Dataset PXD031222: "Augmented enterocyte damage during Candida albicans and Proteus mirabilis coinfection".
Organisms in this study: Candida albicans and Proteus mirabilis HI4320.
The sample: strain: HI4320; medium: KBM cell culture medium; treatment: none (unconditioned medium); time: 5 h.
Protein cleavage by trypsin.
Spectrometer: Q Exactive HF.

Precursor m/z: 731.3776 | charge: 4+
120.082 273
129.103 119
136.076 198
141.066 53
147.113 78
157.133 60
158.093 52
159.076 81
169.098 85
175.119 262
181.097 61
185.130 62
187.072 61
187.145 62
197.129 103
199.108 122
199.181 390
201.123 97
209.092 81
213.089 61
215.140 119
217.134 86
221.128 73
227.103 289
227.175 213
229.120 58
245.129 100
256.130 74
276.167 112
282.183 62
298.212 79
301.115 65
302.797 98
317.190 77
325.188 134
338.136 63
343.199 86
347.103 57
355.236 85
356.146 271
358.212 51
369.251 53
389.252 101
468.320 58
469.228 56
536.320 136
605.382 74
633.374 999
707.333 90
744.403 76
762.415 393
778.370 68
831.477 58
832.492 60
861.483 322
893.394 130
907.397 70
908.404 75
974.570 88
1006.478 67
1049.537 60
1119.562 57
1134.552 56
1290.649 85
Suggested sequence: IIAAVHTNNDKESAEPEELVEPFLTR
Confidence: 99%
Modifications: none
Chemical formula: C128H204N34O44
Calculated mass: 2921.4771 Da
Precursor mass error: +1.4 ppm
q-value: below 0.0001
Source protein: Exoribonuclease 2 (rnb, B4EW02)
Neutral mass: 2921.481 Da
Fragment assignments: 120.082: immonium F, 141.066: internal SA-H2O, 157.133: internal IA-CO, 158.093: y_1-NH3, 159.076: internal SA, 175.119: y_1, 185.130: internal IA, 187.145: internal LT-CO, 197.129: internal LT-H2O, 199.108: internal EP-CO, 199.181: a_2, 201.123: internal VE-CO, 209.092: internal EP-H2O, 215.140: internal LT, 217.134: internal PF-CO, 227.103: internal EP, 227.175: b_2, 229.120: internal VE, 245.129: internal PF, 276.167: y_2, 298.212: b_3, 317.190: y_5++, 338.136: internal EPE-H2O, 355.236: internal IAAV, 356.146: internal EPE, 358.212: internal PFL, 369.251: b_4, 389.252: y_3, 468.320: b_5, 469.228: internal PEEL, 536.320: y_4, 605.382: b_6, 633.374: y_5, 744.403: y_6-H2O, 762.415: y_6, 861.483: y_7, 974.570: y_8, 1049.537: b_10